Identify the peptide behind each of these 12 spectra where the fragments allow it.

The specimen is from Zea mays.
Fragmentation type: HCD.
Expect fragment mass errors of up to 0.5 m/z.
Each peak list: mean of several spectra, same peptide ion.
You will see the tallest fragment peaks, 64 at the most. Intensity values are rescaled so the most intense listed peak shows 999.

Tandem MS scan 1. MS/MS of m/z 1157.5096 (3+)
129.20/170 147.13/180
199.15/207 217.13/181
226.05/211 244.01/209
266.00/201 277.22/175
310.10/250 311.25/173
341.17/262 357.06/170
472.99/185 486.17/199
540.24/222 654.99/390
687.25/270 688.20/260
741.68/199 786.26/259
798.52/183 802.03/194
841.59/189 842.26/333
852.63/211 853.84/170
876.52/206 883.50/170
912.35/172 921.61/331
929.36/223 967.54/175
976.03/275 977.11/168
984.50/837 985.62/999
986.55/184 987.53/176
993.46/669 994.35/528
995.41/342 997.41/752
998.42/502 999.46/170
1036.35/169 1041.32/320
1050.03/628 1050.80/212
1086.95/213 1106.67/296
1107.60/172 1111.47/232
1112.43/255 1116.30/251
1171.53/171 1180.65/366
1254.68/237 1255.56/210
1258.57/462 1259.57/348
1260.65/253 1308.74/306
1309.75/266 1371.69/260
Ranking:
1) SEESSVHTHEEN[+0.9840]DNSSSEILFNPNVFTEYK (weak)
2) SEESSVHTHEENDN[+0.9840]SSSEILFNPNVFTEYK (very weak)
Interpreted peaks, taking the likeliest candidate: 984.50 y25³⁺; 997.41 y8; 998.42 y8 iso1; 1258.57 y10; 1180.65 b21²⁺; 1259.57 y10 iso1; 842.26 b15²⁺; 1041.32 b19-H2O²⁺; 687.25 y5; 1371.69 y11; 786.26 y6; 310.10 y2; 1111.47 y9; 540.24 y4; 741.68 b13²⁺; 217.13 b2 or b4²⁺; 147.13 y1; 1171.53 b21-H2O²⁺

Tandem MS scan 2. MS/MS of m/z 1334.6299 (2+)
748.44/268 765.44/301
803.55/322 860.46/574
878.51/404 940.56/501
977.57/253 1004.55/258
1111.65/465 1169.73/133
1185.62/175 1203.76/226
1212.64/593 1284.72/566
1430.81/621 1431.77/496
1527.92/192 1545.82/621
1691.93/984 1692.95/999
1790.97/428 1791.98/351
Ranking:
1) TFTDGDQLVFNFATGNHDVVEVDK (strong)
Modifications: none | Monoisotopic mass: 2667.2453 Da | Matched intensity: 80%
Interpreted peaks: 1692.95 y15 iso1; 1691.93 y15; 1430.81 y13; 1212.64 y11; 860.46 b8-H2O; 940.56 y8; 1431.77 y13 iso1; 1111.65 y10; 1790.97 y16; 878.51 b8; 1791.98 y16 iso1; 803.55 y7; 765.44 b7; 748.44 b7-NH3; 977.57 b9; 1527.92 y14-NH3

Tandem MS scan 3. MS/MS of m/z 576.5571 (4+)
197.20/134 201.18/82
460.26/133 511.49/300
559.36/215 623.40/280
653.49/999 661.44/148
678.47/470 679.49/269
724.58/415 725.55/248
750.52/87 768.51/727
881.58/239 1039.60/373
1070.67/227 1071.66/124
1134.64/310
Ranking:
1) VHEIQAAVLAHPSLLTVDDM[+15.9949]K (weak)
Interpreted peaks: 678.47 b6; 724.58 y6; 1134.64 y10; 623.40 y5; 679.49 b6 iso1; 725.55 y6 iso1; 881.58 b17-H2O²⁺; 661.44 b6-NH3

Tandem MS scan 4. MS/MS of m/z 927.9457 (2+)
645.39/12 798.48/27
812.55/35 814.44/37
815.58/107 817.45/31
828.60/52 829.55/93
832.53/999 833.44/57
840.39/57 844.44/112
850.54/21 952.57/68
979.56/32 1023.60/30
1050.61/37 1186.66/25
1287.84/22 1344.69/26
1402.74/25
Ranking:
1) SHSAAGGYTAHGGAGEVVAR (strong)
Modifications: none | Monoisotopic mass: 1853.8769 Da | Matched intensity: 72%
Interpreted peaks: 832.53 b9; 815.58 y9; 952.57 y10; 833.44 b9 iso1; 814.44 b9-H2O; 1023.60 y11; 798.48 y9-NH3; 1344.69 y14; 1287.84 y13

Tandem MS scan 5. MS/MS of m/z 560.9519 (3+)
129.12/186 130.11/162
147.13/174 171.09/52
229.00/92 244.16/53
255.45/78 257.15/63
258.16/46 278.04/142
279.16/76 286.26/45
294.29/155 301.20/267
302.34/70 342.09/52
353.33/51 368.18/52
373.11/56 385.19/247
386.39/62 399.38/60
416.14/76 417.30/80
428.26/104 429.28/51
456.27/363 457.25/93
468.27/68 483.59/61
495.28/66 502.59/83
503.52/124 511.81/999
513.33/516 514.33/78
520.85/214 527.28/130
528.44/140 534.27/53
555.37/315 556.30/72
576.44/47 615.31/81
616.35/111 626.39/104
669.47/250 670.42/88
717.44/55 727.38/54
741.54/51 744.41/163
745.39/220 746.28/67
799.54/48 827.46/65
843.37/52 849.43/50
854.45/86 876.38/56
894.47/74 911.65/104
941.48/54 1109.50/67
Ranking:
1) RNNAVNTGNNLPDGPK (very strong)
Modifications: none | Monoisotopic mass: 1679.8339 Da | Matched intensity: 44%
Interpreted peaks: 513.33 y5; 456.27 b4 or y9²⁺; 555.37 b5; 301.20 y3; 669.47 b6; 385.19 b3; 129.12 a1 or y1-H2O; 147.13 y1; 528.44 b10²⁺; 626.39 y6; 229.00 b4²⁺; 670.42 b6 iso1; 854.45 y8; 514.33 y5 iso1; 416.14 y4; 894.47 y9-NH3; 556.30 b5 iso1; 495.28 y5-H2O; 827.46 b8; 257.15 y5²⁺; 941.48 b9; 244.16 y2; 368.18 b3-NH3

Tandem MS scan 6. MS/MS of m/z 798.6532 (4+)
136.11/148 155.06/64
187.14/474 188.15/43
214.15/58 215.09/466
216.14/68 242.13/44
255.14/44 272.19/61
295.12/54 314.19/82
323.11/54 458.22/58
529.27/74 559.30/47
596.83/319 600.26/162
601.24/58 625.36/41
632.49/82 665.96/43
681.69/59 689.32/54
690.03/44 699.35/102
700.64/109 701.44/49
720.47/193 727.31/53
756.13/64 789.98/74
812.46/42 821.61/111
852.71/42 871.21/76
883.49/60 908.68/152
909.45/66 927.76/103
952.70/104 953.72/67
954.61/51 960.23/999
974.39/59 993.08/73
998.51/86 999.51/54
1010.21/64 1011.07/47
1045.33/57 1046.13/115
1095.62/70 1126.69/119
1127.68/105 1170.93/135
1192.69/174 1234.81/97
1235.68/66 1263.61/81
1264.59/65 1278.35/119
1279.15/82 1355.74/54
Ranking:
1) TLVPGPASGASYADYVLQ[+0.9840]HHQDALVAAWPR (moderate)
2) TLVPGPASGASYADYVLQHHQ[+0.9840]DALVAAWPR (very weak)
Interpreted peaks, taking the likeliest candidate: 960.23 y27³⁺; 187.14 a2; 215.09 b2; 600.26 y5; 136.11 immonium Y; 1170.93 y20²⁺; 1278.35 y23²⁺; 1126.69 y10; 1046.13 y18²⁺; 927.76 y26³⁺; 699.35 y6; 998.51 y9; 632.49 y11²⁺; 314.19 b3; 1263.61 y11; 529.27 y4; 1264.59 y11 iso1; 272.19 y2; 883.49 y8; 458.22 y3; 601.24 y5 iso1; 999.51 y9 iso1; 255.14 y2-NH3; 812.46 y7

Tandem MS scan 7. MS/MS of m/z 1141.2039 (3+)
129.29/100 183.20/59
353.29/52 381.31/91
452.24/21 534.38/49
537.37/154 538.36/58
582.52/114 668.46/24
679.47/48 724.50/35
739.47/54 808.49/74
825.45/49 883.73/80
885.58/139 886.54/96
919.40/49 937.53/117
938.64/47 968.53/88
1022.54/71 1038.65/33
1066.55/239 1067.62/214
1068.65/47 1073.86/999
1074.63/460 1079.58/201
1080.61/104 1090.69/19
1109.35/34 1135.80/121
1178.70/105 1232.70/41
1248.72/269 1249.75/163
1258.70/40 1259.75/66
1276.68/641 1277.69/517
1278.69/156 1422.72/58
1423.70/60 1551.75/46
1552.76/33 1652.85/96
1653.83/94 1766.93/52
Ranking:
1) RPPADAAEEEPLPPWLTEEDVGHFASEFER (very strong)
Modifications: none | Monoisotopic mass: 3420.5899 Da | Matched intensity: 70%
Interpreted peaks: 1073.86 y18²⁺; 1276.68 b12; 1277.69 b12 iso1; 1248.72 a12; 1066.55 b10; 1079.58 y9; 537.37 b5; 885.58 y7 or b16²⁺; 937.53 b9; 582.52 b11²⁺; 1178.70 y10 or y20²⁺; 1080.61 y9 iso1; 129.29 a1; 1652.85 y14; 1653.83 y14 iso1; 883.73 y15²⁺; 808.49 b8; 1022.54 y8; 1259.75 b12-NH3; 1423.70 y12 iso1; 1422.72 y12; 538.36 b5 iso1; 679.47 b7; 938.64 b9 iso1; 1551.75 y13; 1258.70 b12-H2O; 1038.65 a10; 1552.76 y13 iso1

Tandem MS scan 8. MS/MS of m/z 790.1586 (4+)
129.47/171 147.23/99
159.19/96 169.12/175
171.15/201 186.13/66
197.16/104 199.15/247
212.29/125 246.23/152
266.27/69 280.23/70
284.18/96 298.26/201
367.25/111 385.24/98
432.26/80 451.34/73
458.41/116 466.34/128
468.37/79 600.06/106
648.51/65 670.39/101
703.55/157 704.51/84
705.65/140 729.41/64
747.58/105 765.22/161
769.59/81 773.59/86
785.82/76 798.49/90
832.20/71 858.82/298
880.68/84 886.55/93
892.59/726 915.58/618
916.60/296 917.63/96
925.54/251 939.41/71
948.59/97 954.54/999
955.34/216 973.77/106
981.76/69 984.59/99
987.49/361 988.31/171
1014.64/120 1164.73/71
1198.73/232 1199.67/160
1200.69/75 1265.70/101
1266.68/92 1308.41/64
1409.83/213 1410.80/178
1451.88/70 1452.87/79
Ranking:
1) TPVSVTGERPQEPANGKPNPSVPDGVTAEVK (strong)
Modifications: none | Monoisotopic mass: 3156.6051 Da | Matched intensity: 66%
Interpreted peaks: 954.54 y28³⁺; 892.59 y26³⁺; 915.58 y9; 987.49 y29³⁺; 858.82 y25³⁺; 916.60 y9 iso1; 925.54 y27³⁺; 199.15 b2; 1198.73 y12; 1409.83 y14; 171.15 a2; 298.26 b3; 1410.80 y14 iso1; 1199.67 y12 iso1; 703.55 y7; 246.23 y2; 705.65 y14²⁺; 466.34 b5-H2O; 1014.64 y10; 458.41 y9²⁺; 367.25 b4-H2O; 600.06 y12²⁺; 147.23 y1; 385.24 b4; 773.59 b15-H2O²⁺; 704.51 y7 iso1; 769.59 y15²⁺; 785.82 prec-H2O⁴⁺; 939.41 y19²⁺; 280.23 b3-H2O

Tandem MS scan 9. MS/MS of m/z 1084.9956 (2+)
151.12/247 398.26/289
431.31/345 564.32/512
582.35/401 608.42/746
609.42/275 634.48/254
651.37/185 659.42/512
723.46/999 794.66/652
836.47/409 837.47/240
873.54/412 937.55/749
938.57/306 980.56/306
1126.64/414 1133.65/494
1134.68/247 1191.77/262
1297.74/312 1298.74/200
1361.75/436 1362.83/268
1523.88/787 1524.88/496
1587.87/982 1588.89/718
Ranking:
1) TM[+15.9949]FDAPEGNGPVTIDLGSM[+15.9949]GK (strong)
Modifications: oxidation on M2 and oxidation on M19 | Monoisotopic mass: 2167.9766 Da | Matched intensity: 62%
Interpreted peaks: 723.46 y7; 1587.87 y16; 937.55 y9; 608.42 y6; 1588.89 y16 iso1; 794.66 y16²⁺; 564.32 b5-H2O; 1133.65 y11; 1361.75 y14; 836.47 y8; 582.35 b5; 938.57 y9 iso1; 609.42 y6 iso1; 1362.83 y14 iso1; 1134.68 y11 iso1; 651.37 a6

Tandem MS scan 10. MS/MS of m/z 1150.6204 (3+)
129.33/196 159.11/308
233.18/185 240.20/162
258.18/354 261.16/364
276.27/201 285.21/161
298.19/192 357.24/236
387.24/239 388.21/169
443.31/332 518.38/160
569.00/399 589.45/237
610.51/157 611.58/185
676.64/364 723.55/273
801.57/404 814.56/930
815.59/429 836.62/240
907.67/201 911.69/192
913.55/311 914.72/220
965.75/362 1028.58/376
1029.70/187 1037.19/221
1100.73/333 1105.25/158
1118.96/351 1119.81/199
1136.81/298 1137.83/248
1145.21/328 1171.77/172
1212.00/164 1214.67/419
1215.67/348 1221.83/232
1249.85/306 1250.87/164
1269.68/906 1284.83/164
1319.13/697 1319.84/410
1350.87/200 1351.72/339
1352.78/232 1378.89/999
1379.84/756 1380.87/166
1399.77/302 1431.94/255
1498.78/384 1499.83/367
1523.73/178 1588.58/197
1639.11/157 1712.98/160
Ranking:
1) RLINLLLENGIEPYVTIFHWDVPQALEEK (very strong)
Modifications: none | Monoisotopic mass: 3448.8395 Da | Matched intensity: 70%
Interpreted peaks: 1378.89 b12; 814.56 y7; 1269.68 b21²⁺; 1379.84 b12 iso1; 1319.13 b22²⁺; 815.59 y7 iso1; 1214.67 y10; 569.00 b10²⁺; 1498.78 y12; 1028.58 y9; 1499.83 y12 iso1; 676.64 y11²⁺; 965.75 b8; 258.18 y2-H2O; 1118.96 b19²⁺; 1215.67 y10 iso1; 1351.72 y11; 913.55 y8; 159.11 immonium W; 1249.85 b11; 1136.81 b10; 723.55 b6; 1137.83 b10 iso1; 836.62 b7; 387.24 y3-H2O; 589.45 y5; 1352.78 y11 iso1; 1221.83 a11; 914.72 y8 iso1; 276.27 y2; 1350.87 a12; 1029.70 y9 iso1; 1523.73 b26²⁺; 1250.87 b11 iso1; 1212.00 b20²⁺; 1712.98 y14; 518.38 y4; 610.51 b5; 1639.11 b14 or y28-NH3²⁺

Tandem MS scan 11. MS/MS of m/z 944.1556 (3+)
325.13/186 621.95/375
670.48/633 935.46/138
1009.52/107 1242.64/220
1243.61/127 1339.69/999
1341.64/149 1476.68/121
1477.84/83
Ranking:
1) VGQEASLEQWLLHPPPLLAGEDQFR (weak)
Interpreted peaks: 1339.69 y12; 670.48 y12²⁺; 621.95 y11²⁺; 1242.64 y11; 935.46 y8; 1243.61 y11 iso1; 1476.68 y13; 1009.52 y17²⁺; 1477.84 y13 iso1

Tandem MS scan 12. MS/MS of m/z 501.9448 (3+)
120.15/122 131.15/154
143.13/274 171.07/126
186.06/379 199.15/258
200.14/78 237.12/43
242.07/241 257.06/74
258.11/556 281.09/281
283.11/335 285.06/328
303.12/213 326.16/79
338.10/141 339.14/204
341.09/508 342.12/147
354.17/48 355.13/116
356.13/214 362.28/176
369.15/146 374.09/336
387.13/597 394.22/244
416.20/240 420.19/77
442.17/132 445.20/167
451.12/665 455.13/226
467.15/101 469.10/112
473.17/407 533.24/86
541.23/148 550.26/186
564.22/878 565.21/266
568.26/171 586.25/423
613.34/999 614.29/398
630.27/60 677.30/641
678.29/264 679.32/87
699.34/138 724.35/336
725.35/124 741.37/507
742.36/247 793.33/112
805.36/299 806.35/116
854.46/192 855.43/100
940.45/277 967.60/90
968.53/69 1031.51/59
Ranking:
1) STGQVLLQLLEM[+15.9949]R (very strong)
Modifications: oxidation on M12 | Monoisotopic mass: 1502.8127 Da | Matched intensity: 43%
Interpreted peaks: 564.22 y4; 451.12 y3; 677.30 y5; 341.09 b7-H2O²⁺; 586.25 b6; 473.17 b5; 374.09 b4; 805.36 y6; 940.45 b9; 565.21 y4 iso1; 678.29 y5 iso1; 394.22 y6-H2O²⁺; 455.13 b5-H2O; 356.13 b4-H2O; 339.14 y5²⁺; 568.26 b6-H2O; 445.20 a5; 699.34 b7; 171.07 b2-H2O; 806.35 y6 iso1; 630.27 y10²⁺; 1031.51 y8; 237.12 b5²⁺